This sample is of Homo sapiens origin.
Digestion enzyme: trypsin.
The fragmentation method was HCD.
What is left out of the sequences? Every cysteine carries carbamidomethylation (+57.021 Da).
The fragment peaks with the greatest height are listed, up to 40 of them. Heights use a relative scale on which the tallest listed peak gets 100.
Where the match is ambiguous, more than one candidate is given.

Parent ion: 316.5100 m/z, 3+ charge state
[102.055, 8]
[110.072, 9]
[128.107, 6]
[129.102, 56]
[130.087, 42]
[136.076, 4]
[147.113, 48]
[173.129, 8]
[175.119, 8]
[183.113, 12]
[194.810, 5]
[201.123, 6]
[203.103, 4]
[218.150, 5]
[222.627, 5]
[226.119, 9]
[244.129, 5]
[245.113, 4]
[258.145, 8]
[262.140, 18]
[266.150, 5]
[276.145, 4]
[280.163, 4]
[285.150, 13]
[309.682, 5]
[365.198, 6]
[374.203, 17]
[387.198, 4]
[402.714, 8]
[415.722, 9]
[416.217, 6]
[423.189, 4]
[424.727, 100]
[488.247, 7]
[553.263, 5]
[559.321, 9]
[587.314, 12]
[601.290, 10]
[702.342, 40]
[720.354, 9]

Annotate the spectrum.
147.11 = y1, 262.14 = y2, 309.68 = y5^2, 374.20 = y6^2, 424.73 = y7^2, 201.12 = b2, 587.31 = b5, 129.10 = y1-H2O, 130.09 = y1-NH3, 244.13 = y2-H2O, 245.11 = y2-NH3, 222.63 = y4-H2O^2, 365.20 = y6-H2O^2, 415.72 = y7-H2O^2, 416.22 = y7-NH3^2, 183.11 = b2-H2O, 173.13 = a2, 559.32 = a5, 387.20 = int(TER), 488.25 = int(TERT), 102.06 = E immonium

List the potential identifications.
  VTERTVDK: 0.99